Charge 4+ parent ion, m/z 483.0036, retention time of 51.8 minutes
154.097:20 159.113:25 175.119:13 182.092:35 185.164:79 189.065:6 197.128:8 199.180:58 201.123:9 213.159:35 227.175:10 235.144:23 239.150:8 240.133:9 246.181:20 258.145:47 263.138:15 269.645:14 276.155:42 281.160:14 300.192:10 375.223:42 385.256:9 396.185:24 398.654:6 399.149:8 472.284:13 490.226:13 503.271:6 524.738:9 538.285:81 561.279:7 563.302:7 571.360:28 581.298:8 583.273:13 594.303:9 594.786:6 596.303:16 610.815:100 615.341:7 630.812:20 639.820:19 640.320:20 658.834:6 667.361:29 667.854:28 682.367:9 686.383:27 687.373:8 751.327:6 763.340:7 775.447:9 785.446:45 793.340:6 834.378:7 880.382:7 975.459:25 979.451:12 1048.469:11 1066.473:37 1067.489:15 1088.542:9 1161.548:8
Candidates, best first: {"IVSVEKHPDADSLYVEK": 0.99}
Formula: C86H137N21O29; Mass error: -2.0 ppm; Matched intensity: 35%; Bonds covered: 8 of 16; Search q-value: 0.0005; Precursor neutral mass: 1927.985 Da; Order not shown by the fragments: I1-V2, V4-D9, A10-D11, E16-K17
Marked peaks: 276.155 is y2, 375.223 is y3, 538.285 is y4, 269.645 is y4²⁺, 213.159 is b2, 300.192 is b3, 503.271 is b9²⁺, 596.303 is b11²⁺, 639.820 is b12²⁺, 258.145 is y2-H2O, 775.447 is b7-H2O, 630.812 is b12-H2O²⁺, 185.164 is a2, 399.149 is internal PDAD, 640.320 is b12²⁺ isotope

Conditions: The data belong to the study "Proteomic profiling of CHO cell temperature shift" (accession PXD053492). The specimen is from Cricetulus griseus. Sample details: strain: CHO-K1 (monoclonal antibody producing); material: cells; medium: SFM-II; treatment: temperature shift to 31 °C. The digesting enzyme was trypsin. Instrument used: Orbitrap Eclipse. Fragmentation used: HCD.